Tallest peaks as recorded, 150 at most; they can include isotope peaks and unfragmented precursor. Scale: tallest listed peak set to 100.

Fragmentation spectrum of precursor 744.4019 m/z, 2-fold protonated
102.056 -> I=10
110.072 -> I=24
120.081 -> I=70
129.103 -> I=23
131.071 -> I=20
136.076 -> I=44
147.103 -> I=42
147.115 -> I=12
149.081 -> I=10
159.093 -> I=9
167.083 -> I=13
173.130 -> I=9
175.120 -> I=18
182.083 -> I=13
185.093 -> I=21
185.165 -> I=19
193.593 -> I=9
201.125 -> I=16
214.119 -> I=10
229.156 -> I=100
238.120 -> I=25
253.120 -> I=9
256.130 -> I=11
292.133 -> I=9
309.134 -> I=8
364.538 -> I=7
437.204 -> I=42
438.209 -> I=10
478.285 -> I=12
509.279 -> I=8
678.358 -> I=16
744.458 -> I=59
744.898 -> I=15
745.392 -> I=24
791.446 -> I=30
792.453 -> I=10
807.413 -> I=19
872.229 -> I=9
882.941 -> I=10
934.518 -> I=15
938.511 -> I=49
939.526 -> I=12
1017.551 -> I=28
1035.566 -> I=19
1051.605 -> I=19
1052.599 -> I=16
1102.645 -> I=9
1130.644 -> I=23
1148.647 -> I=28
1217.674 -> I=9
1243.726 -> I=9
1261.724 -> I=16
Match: HLGVAAEIFIPSAY (99%)
Modifications: none
Chemical formula: C71H106N16O19
Precursor error: +4.9 ppm
Share of listed intensity explained: 47%
Bond coverage: 8 of 13
Taxon: Saccharomyces cerevisiae
Precursor neutral mass: 1486.789 Da
Order not fixed by the main ion series: H1-A5, A6-E7
Peak annotations: E immonium 102.056; H immonium 110.072; F immonium 120.081; Y immonium 136.076; int. PS-H2O 167.083; y1 182.083; int. PS 185.093; int. PSA-H2O 238.120; y2 253.120; int. PSA 256.130; y4 437.204; y4 13C 438.209; b5 478.285; b7 678.358; b8 791.446; b8 13C 792.453; b9 938.511; b10 1051.605; b10 13C 1052.599; b11-H2O 1130.644; b11 1148.647; b12-H2O 1217.674

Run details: Sample: Saccharomyces cerevisiae. Recorded for this sample: material: mitochondria; genotype: fmp40 deletion; method: Orbitrap Exploris 480, DDA positive mode. Enzymatic digestion was performed using trypsin. Peptides were fragmented with HCD.